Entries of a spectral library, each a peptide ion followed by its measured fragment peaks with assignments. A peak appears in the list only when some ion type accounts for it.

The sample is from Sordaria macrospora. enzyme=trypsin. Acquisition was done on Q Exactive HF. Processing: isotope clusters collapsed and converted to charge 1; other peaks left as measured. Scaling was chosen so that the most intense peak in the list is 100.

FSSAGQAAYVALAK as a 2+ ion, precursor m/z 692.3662
101.072   6 [Q immonium]
120.081   100 [F immonium]
129.103   16 [y1-H2O]
130.086   5 [y1-NH3]
131.082   14 [int(SA-CO)]
136.076   15 [Y immonium]
147.113   13 [y1]
159.077   11 [int(SA)]
186.088   6 [int(GQ)]
207.113   27 [a2]
217.099   15 [b2-H2O]
218.150   14 [y2]
235.108   14 [b2]
257.126   3 [int(AGQ)]
304.130   23 [b3-H2O]
331.235   9 [y3]
402.273   14 [y4]
405.217   3 [int(AAYV)]
501.340   8 [y5]
664.409   9 [y6]
735.442   12 [y7]
806.482   18 [y8]
991.564   14 [y10]
Certainty: 0.99

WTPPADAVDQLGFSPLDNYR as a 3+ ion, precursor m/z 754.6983
159.092   18 [W immonium]
175.119   16 [y1]
183.150   16 [int(PL-CO)]
207.113   5 [int(FS-CO)]
211.145   4 [int(PL)]
235.108   10 [int(FS)]
244.093   28 [int(DQ)]
260.140   13 [a2]
266.150   6 [int(PPA)]
284.124   4 [int(PAD)]
288.135   19 [b2]
292.130   10 [int(GFS)]
338.183   4 [y2]
343.161   4 [int(VDQ)]
381.177   34 [int(PPAD)]
452.225   51 [y3]
551.286   22 [int(PPADAV)]
567.253   19 [y4]
680.340   17 [y5]
739.342   14 [b7]
777.391   100 [y6]
864.420   54 [y7]
1011.486   22 [y8]
1068.512   81 [y9]
1081.497   4 [b10]
Certainty: 0.99

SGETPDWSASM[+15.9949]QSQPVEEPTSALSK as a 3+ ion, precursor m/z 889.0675
185.092   4 [int(PD-CO)]
187.071   5 [int(GE)]
197.129   26 [int(PV)]
198.088   4 [int(QS-H2O)]
213.087   31 [int(PD)]
216.098   11 [int(QS)]
231.098   26 [int(ET)]
234.144   18 [y2]
235.076   5 [int(SM[+15.9949])]
259.093   4 [int(EE)]
274.103   28 [b3]
276.101   11 [int(M[+15.9949]Q)]
288.119   4 [int(GET)]
326.173   6 [int(PVE)]
347.227   6 [y3]
357.139   10 [b4-H2O]
363.132   5 [int(SM[+15.9949]Q)]
375.151   42 [b4]
399.168   6 [int(PDW)]
418.264   4 [y4]
455.213   17 [int(PVEE)]
486.200   4 [int(PDWS)]
505.298   4 [y5]
703.400   75 [y7]
755.297   6 [b7-H2O]
773.303   12 [b7]
832.438   20 [y8]
961.486   36 [y9]
1060.562   4 [y10]
1139.583   3 [y11-H2O]
1157.607   100 [y11]
Certainty: 0.99